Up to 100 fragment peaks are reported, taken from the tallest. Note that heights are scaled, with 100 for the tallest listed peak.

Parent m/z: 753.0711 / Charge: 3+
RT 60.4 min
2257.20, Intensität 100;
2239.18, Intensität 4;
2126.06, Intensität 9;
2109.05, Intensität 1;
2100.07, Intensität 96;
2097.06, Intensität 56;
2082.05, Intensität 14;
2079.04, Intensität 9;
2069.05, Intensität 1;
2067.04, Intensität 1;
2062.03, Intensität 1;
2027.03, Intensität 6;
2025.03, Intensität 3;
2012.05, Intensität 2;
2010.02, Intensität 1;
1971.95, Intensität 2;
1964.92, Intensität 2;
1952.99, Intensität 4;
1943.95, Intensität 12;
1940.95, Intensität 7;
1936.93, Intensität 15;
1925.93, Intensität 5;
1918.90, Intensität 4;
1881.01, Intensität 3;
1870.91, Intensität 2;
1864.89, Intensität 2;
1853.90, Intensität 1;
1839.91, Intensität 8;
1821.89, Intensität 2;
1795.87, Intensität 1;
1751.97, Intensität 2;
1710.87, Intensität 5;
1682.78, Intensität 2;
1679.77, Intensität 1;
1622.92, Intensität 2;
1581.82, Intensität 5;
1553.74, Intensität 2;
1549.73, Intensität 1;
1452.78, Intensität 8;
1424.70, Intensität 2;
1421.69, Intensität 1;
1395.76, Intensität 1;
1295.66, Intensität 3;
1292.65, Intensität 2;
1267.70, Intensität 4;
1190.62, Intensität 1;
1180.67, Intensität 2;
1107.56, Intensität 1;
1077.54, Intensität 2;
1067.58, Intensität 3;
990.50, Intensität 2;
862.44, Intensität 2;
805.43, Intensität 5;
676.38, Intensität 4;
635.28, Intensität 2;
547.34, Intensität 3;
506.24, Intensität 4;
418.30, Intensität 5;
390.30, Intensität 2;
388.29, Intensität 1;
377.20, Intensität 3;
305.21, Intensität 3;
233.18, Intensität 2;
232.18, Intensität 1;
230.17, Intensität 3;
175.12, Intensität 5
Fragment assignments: y1+ +R = 175.12; y3+ +MA = 377.20; y4+ +E = 506.24; y5+ +E = 635.28; y6+ +K(+304.21) = 1067.58; y7+ +L = 1180.67; y8+ +S = 1267.70; y9+ +Q = 1395.76; y10+ +G = 1452.78; y11+ +E = 1581.82; y12+ +E = 1710.87; y13+ +E = 1839.91; b1+ +(+304.21)-L = 418.30; b2+ +E = 547.34; b3+ +E = 676.38; b4+ +E = 805.43; b5+ +G = 862.44; b6+ +Q = 990.50; b7+ +S = 1077.54; b8+ +L = 1190.62; b9+ +K(+304.21) = 1622.92; b10+ +E = 1751.97; b11+ +E = 1881.01; b12+ +M = 2012.05; y13-H2O+ = 1821.89; a1+ = 390.30; precursor+ = 2257.20; tag ion = 305.21
Best hit: (+304.21)-LEEEGQSLK(+304.21)EEMAR - confident, 99%
Calculated monoisotopic mass: 2256.1917 Da
Mass error: -0.1 ppm
Bonds covered: 13 of 13
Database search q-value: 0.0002
Protein's organism: Rattus norvegicus
Observed mass: 2256.191 Da
Order taken from the database: none

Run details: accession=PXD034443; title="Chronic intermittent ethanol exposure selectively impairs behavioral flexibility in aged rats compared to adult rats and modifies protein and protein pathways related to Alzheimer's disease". The sample under study is from Rattus norvegicus. Sample details: material: hippocampus; time: aged (70 weeks old at start); tmt mix: ethanol gavage and water gavage rats; fraction: 16. The digestion used trypsin. The experiment used Q Exactive HF as its mass spectrometer.